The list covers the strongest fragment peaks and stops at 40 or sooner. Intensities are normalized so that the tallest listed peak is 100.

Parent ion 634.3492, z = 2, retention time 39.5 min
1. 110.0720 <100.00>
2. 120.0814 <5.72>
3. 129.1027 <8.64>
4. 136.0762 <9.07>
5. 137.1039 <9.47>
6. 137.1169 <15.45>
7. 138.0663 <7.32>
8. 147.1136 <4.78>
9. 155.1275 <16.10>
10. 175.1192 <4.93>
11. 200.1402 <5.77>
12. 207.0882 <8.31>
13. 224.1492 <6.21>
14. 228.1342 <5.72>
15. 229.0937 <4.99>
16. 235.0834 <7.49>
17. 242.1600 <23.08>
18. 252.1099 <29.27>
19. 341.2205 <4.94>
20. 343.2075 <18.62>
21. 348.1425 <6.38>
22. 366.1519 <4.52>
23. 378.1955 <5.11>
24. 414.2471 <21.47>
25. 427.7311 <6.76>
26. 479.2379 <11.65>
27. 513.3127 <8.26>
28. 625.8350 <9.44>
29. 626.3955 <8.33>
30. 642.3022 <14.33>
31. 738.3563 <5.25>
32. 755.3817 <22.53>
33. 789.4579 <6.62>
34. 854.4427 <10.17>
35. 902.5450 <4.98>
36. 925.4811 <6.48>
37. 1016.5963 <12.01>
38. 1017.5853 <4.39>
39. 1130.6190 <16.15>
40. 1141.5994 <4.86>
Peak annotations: 155.1275 (y1); 242.1600 (y2); 343.2075 (y3); 414.2471 (y4); 513.3127 (y5); 626.3955 (y6); 789.4579 (y7); 902.5450 (y8); 1016.5963 (y9); 1130.6190 (y10); 252.1099 (b2); 366.1519 (b3); 479.2379 (b4); 642.3022 (b5); 755.3817 (b6); 378.1955 (b6^2); 854.4427 (b7); 427.7311 (b7^2); 925.4811 (b8); 137.1169 (y1-H2O); 224.1492 (y2-H2O); 235.0834 (b2-NH3); 348.1425 (b3-H2O); 738.3563 (b6-NH3); 625.8350 (precursor-NH3^2); 200.1402 (NL-CO internal); 228.1342 (NL internal); 229.0937 (NN internal); 110.0720 (immonium H); 136.0762 (immonium Y)
What it could be:
* HNNLYLVATSK[Label:13C(6)15N(2)] (confidence 99%)
Calculated mass: 1266.6812 Da | Bonds covered: 10 of 10 | Protein match: AP-1 complex subunit mu-1 (AP1M1, Q9BXS5) | Location: 62-72 | Species: Homo sapiens | Precursor neutral mass: 1266.684 Da | Order taken from the database: none

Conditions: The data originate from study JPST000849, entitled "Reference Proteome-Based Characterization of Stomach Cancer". This one is from Homo sapiens. Sample conditions: strain: SNU-16; material: cells; health: stomach cancer; fraction: fraction 6. The sample was digested using trypsin. Peptides were fragmented with HCD and the spectra were recorded on Q Exactive.